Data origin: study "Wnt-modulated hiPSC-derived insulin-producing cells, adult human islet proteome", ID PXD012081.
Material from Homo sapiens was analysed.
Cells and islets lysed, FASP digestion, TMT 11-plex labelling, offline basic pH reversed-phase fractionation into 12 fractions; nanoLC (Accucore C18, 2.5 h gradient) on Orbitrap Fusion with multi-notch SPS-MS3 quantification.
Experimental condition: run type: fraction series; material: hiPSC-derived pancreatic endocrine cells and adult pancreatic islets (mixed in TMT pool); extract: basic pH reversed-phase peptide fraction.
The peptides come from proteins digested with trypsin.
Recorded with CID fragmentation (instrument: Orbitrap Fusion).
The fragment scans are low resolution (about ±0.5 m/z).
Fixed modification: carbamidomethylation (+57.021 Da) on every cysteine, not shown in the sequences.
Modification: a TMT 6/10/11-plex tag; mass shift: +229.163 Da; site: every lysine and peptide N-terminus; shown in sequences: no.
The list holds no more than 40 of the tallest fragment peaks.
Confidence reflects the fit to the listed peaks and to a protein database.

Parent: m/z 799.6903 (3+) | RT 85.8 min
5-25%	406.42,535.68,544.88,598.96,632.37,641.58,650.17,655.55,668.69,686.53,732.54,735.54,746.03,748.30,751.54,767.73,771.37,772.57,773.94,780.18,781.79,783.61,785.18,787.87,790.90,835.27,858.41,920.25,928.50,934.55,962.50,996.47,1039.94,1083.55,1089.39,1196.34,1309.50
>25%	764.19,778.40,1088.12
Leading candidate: IQNYSVM[+15.9949]DICDYDESSGR
Probability correct: 0.99
Monoisotopic mass: 2396.0463 Da | Matched intensity: 37% | Backbone bonds with an ion: 10 of 17 | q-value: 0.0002 | Organism: Homo sapiens
Assigned peaks: 535.68 is y_9-H2O(2+), 544.88 is y_9(2+), 598.96 is b_8(2+), 650.17 is y_6, 655.55 is b_9(2+), 732.54 is y_12(2+), 735.54 is b_10(2+), 748.30 is b_4, 781.79 is y_13(2+), 835.27 is b_5, 928.50 is y_8, 934.55 is b_6, 996.47 is b_14(2+), 1039.94 is b_15(2+), 1083.55 is b_16(2+), 1088.12 is y_9, 1196.34 is b_8, 1309.50 is b_9